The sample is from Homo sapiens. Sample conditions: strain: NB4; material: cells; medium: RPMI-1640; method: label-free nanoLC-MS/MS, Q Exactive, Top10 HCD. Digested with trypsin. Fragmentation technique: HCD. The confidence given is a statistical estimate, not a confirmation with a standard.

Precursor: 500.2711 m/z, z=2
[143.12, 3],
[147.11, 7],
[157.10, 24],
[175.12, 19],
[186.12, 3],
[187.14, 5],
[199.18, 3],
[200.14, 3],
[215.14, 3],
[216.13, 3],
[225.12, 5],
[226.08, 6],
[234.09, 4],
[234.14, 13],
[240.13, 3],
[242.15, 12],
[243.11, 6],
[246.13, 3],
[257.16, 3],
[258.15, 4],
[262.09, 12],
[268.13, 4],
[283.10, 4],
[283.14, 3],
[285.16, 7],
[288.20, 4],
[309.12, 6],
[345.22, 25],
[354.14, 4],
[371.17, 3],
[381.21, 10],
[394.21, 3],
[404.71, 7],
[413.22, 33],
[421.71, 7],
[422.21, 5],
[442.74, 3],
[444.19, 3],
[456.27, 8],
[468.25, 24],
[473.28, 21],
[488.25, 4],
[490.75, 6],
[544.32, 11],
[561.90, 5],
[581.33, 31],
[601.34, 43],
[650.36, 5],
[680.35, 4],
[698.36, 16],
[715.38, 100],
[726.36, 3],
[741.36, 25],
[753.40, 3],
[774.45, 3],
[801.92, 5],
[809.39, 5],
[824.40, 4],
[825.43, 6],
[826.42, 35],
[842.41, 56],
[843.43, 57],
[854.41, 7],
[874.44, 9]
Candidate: (carb)-IQNGAQGIR (confidence 0.99)
Formula: C40H70N16O14
Calculated mass: 998.5257 Da
Precursor mass error: +1.9 ppm
Explained intensity: 42%
Bonds covered: 8 of 8
Protein match: Heterogeneous nuclear ribonucleoprotein H (HNRNPH1, P31943)
Measured neutral mass: 998.528 Da
Identified fragments: b1 (157.10), y1 (175.12), int. QN (243.11), a2 (257.16), b2-NH3 (268.13), b2 (285.16), y2 (288.20), y3 (345.22), y4 (473.28), y5 (544.32), y6 (601.34), y7-NH3 (698.36), y7 (715.38), b8 (825.43), y8-NH3 (826.42)